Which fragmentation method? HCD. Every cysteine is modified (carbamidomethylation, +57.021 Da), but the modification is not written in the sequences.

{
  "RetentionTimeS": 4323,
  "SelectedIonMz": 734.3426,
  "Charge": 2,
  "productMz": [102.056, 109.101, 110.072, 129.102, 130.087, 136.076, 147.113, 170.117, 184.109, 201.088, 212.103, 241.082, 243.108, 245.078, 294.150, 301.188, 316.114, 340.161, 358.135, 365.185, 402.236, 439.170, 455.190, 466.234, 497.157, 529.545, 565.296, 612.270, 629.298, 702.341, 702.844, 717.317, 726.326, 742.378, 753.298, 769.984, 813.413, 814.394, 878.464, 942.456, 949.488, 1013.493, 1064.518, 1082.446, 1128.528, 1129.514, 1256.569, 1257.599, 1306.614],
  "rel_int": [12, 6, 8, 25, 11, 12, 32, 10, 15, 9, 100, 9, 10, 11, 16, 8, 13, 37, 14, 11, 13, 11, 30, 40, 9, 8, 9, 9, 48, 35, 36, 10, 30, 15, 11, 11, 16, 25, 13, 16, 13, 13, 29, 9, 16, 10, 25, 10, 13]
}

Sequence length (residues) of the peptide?
13 residues.

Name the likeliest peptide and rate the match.
PNQDAEALYTAM[+15.9949]K (confidence 99%)

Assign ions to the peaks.
102.056 is immonium E; 129.102 is y1-H2O; 130.087 is y1-NH3; 136.076 is immonium Y; 147.113 is y1; 184.109 is a2; 201.088 is internal AE; 212.103 is b2; 243.108 is internal NQ; 294.150 is y2; 301.188 is y3-CH4SO; 316.114 is internal DAE; 340.161 is b3; 358.135 is internal NQD; 365.185 is y3; 402.236 is y4-CH4SO; 455.190 is b4; 466.234 is y4; 565.296 is y5-CH4SO; 612.270 is y5-NH3; 629.298 is y5; 702.341 is precursor-CH4SO²⁺; 702.844 is precursor-CH4SO²⁺+i; 742.378 is y6; 813.413 is y7; 878.464 is y8-CH4SO; 942.456 is y8; 1013.493 is y9; 1128.528 is y10; 1256.569 is y11

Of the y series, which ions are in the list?
y1, y2, y3, y4, y5, y6, y7, y8, y9, y10 and y11.